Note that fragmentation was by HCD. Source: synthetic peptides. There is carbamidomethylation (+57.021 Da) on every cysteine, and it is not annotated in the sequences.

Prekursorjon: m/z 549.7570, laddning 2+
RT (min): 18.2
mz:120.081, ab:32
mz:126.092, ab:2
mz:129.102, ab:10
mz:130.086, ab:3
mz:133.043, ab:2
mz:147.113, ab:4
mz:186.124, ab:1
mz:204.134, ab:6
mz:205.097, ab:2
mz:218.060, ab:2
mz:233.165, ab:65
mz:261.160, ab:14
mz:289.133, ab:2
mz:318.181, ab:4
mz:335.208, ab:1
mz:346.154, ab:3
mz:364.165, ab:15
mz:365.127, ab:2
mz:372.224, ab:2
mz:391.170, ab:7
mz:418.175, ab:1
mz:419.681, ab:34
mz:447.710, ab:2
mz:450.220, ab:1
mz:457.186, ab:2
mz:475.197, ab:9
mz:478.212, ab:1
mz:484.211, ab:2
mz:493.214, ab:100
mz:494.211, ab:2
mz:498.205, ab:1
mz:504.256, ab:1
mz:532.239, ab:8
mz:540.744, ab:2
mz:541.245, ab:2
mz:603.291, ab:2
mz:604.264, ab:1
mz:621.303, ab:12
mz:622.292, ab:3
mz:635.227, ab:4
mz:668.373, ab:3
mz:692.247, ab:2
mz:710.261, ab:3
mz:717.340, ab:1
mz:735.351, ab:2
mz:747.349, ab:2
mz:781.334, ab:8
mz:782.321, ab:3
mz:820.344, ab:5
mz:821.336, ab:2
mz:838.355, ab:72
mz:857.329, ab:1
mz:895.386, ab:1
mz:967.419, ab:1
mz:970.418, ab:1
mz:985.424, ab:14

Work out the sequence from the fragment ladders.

The precursor is at m/z 549.7570, its charge is 2+, and its neutral mass is 1097.499 Da.

y series, read from the C-terminus, beginning at water plus a proton (19.018):
y1 147.113: +128.095 = K
y2 204.134: +57.021 = G
y3 364.165: +160.031 = C(+57.02)
y5 621.303: +257.138 = possibly E + K, or R + T
y6 781.334: +160.031 = C(+57.02)
y7 838.355: +57.021 = G
y8 985.424: +147.069 = F
Whole peptide (MH+) minus the last y ion: 113.08 = L/I

b series, read from the N-terminus, beginning at a proton (1.007):
b2 261.160: +260.153 = possibly F + L/I
b3 318.181: +57.021 = G
b4 478.212: +160.031 = C(+57.02)
b6 735.351: +257.139 = possibly E + K, or R + T
b7 895.386: +160.035 = C(+57.02)
Gap from the last b ion to MH+ - H2O: 185.11 = possibly G + K

These steps get as far as LFGC[257.139]CGK, leaving the gaps open. I and L are not distinguished.

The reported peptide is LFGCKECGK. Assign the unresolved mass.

KE accounts for the 257.139 gap (calc. 257.138).
Whole peptide: calculated 1097.500 Da, measured 1097.499.

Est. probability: 0.99
Peaks accounted for: 147.113: y1 +K, 204.134: y2 +G, 364.165: y3 +C, 621.303: y5 +KE, 781.334: y6 +C, 391.170: y6++, 838.355: y7 +G, 419.681: y7++, 985.424: y8 +F, 261.160: b2 +LF, 318.181: b3 +G, 478.212: b4 +C, 735.351: b6 +KE, 895.386: b7 +C, 129.102: y1-H2O, 130.086: y1-NH3, 186.124: y2-H2O, 346.154: y3-H2O, 475.197: y4-H2O, 603.291: y5-H2O, 820.344: y7-H2O, 821.336: y7-NH3, 967.419: y8-H2O, 484.211: y8-H2O++, 717.340: b6-H2O, 233.165: a2, 450.220: a4, 541.245: parent-NH3++, 205.097: internal-FG, 218.060: internal-GC, 289.133: internal-CK, 365.127: internal-FGC, 418.175: internal-CKE, 120.081: Imm-F, 133.043: Imm-C(cam)